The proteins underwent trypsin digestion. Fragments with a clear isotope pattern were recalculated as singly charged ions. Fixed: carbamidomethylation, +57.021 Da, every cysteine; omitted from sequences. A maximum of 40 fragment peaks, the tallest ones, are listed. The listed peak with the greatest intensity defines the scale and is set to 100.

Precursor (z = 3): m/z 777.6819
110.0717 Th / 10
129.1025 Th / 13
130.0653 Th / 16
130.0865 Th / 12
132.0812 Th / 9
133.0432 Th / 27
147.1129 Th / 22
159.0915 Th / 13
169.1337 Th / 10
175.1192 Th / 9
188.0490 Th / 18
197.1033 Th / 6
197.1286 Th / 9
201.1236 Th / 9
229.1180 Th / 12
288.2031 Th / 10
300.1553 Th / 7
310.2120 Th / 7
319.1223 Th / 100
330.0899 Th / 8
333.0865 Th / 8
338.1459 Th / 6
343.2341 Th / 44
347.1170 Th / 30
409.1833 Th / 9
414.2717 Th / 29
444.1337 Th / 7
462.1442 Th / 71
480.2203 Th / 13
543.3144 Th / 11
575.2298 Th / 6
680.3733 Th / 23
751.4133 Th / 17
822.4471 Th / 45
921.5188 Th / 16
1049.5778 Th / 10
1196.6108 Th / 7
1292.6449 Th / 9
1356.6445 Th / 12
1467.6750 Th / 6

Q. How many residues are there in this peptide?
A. A total of 20 residues.

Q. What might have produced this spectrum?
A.
* CWDLASNQCM[Oxidation]QVAAHEAPVK, 0.99

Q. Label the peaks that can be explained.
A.
147.1129,y1
343.2341,y3
414.2717,y4
543.3144,y5
680.3733,y6
751.4133,y7
822.4471,y8
921.5188,y9
1049.5778,y10
1196.6108,y11
1356.6445,y12
347.1170,b2
462.1442,b3
575.2298,b4
129.1025,y1-H2O
130.0865,y1-NH3
1292.6449,y12-CH4SO
1467.6750,y13-NH3
444.1337,b3-H2O
133.0432,a1
319.1223,a2
169.1337,internal-PV-CO
197.1286,internal-PV
201.1236,internal-DL-CO
229.1180,internal-DL
300.1553,internal-DLA
338.1459,internal-AHE
409.1833,internal-AAHE
110.0717,H immonium
159.0915,W immonium

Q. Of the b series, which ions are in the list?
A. b2, b3 and b4.

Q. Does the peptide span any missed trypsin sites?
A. No, none.

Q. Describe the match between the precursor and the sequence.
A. Theory gives m/z 777.6820; the error is then -0.1 ppm.